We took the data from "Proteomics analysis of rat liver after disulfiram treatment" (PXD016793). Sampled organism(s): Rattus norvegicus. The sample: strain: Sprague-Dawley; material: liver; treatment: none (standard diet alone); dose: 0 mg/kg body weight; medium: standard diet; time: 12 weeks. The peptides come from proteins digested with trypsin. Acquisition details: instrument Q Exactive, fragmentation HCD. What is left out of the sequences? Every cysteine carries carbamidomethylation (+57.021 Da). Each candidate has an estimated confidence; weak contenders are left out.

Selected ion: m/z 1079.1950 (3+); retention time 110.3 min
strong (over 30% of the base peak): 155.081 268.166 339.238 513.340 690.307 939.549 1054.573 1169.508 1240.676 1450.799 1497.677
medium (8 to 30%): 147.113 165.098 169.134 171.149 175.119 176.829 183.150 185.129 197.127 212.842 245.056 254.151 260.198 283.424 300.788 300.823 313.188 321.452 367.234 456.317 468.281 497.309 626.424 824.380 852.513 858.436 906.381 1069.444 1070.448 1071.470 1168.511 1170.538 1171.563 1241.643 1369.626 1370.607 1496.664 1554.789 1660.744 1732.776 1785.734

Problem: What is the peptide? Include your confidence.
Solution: GPIVTNEYHCLGCM[Oxidation]HPISVDSPELGPVLK
Estimated confidence: 99%
Alternative assignments: n/a

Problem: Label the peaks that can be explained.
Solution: 147.113 is y1, 155.081 is b2, 169.134 is int(PV-CO), 197.127 is int(PV), 254.151 is int(GPV), 260.198 is y2, 268.166 is b3, 339.238 is a4, 367.234 is b4, 456.317 is y4, 468.281 is b5, 513.340 is y5, 626.424 is y6, 852.513 is y8, 939.549 is y9, 1054.573 is y10, 1240.676 is y12, 1450.799 is y14, 1785.734 is b15
Looks chimeric with: LAIQAYGASIVYSEPSDESR/2 at m/z 1078.53, with 175.119 is y1, 185.129 is b2, 497.309 is b5, 690.307 is y6, 906.381 is y8, 1069.444 is y9, 1168.511 is y10